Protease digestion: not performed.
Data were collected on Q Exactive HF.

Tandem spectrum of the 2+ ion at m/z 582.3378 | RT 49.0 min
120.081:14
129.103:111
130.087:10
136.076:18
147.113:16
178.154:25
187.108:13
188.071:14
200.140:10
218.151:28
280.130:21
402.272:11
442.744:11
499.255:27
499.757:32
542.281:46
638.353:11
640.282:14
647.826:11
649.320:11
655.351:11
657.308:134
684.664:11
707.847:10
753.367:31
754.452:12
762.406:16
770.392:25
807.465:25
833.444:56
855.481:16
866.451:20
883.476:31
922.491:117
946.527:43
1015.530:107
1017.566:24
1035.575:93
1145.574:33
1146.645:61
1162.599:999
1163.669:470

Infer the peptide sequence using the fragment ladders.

A neutral mass of 1162.661 Da follows from the precursor at m/z 582.3378 with charge 2+.

The y series is read from the C-terminus and starts from water plus a proton (19.018):
y1 147.113: +128.095 = K
y2 218.151: +71.038 = A
y4 402.272: +184.121 = possibly A + L/I (order not shown)
y? 807.465: +405.193 = a gap that this step does not resolve
y? 922.491: +115.026 = D
y? 1035.575: +113.084 = L/I
Step from the final y ion to the whole peptide (MH+): 128.09 = K

b series, reading in from the N-terminus, initial value a proton (1.007):
b? 649.320: +648.313 = a gap that this step does not resolve
b? 762.406: +113.086 = L/I
b? 833.444: +71.038 = A
b? 946.527: +113.083 = L/I
b? 1017.566: +71.039 = A
Delta mass, final b ion to full peptide (MH+ minus water): 128.09 = K

The complement of y 807.465 lies 292.11 from b 649.320: possibly E + Y (order not shown)

Together the steps give KLD[gap 292.11]LALAK, with each open stretch written as its mass. Leu and Ile weigh the same, so both are written L.

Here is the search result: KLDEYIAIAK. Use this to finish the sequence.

292.11 = EY (calculated 292.106)
Total: 1162.660 Da calculated, 1162.661 Da from the precursor.

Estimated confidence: 99%
Interpreted peaks:
  129.10 y1-H2O
  130.09 y1-NH3
  136.08 imm(Y)
  147.11 y1
  200.14 y2-H2O
  218.15 y2
  402.27 y4
  649.32 b5
  762.41 b6
  807.47 y7
  833.44 b7
  922.49 y8
  946.53 b8
  1017.57 b9
  1035.58 y9
  1163.67 parent